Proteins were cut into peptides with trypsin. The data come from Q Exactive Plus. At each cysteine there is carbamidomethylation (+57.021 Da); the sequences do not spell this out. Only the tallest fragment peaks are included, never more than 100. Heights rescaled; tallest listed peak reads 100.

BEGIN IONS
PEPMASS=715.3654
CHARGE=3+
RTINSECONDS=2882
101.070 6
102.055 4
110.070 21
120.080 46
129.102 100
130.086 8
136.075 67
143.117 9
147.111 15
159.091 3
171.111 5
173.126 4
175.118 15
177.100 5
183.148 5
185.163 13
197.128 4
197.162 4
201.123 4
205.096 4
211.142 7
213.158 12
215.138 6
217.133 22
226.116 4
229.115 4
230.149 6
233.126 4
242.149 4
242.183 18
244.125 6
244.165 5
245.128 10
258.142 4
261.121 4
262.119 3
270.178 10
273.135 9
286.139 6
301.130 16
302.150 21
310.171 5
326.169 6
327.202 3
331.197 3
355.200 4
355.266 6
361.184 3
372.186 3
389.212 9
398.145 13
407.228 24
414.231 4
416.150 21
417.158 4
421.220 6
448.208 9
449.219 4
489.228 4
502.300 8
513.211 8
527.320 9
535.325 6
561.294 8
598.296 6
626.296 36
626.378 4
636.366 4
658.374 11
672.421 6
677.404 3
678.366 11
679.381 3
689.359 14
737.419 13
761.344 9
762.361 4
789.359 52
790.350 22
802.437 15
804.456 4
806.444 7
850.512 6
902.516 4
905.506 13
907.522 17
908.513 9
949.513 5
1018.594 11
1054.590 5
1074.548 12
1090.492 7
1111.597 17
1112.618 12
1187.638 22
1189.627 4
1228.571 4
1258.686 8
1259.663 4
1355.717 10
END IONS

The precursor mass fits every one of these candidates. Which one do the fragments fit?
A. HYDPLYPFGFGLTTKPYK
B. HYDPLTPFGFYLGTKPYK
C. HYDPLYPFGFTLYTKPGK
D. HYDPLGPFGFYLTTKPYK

A, namely HYDPLYPFGFGLTTKPYK. Ion types: b and y; matched: 19 for A, 9 for B, 13 for C and 11 for D.

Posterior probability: 99%
Explained peaks: Imm-H 110.070, Imm-F 120.080, y_1-H2O 129.102, y_1-NH3 130.086, Imm-Y 136.075, int. GL-CO 143.117, y_1 147.111, int. GL 171.111, int. FG-CO 177.100, int. PL-CO 183.148, int. LT-H2O 197.128, int. FG 205.096, int. PL 211.142, int. LT 215.138, int. PF-CO 217.133, int. TK 230.149, int. YP-CO 233.126, int. PF 245.128, int. YP 261.121, int. GFG 262.119, a_2 273.135, b_2 301.130, int. PFG 302.150, y_2 310.171, int. DPL 326.169, int. TKP 327.202, int. TTK 331.197, b_3-H2O 398.145, y_3 407.228, b_3 416.150, int. PFGF 449.219, b_4 513.211, y_4 535.325, a_5 598.296, b_5 626.296, y_5 636.366, y_12^2+ 678.366, y_6 737.419, b_6 789.359, y_7 850.512, y_8 907.522, y_9 1054.590, b_9 1090.492, y_10 1111.597, y_11 1258.686, y_12 1355.717
Likely interfering peptide: IKLGDVMGILNQK (2+, m/z 714.91): b_2 242.183, b_3 355.266, y_3 389.212, y_4 502.300, b_5 527.320, y_8 902.516, y_11 1187.638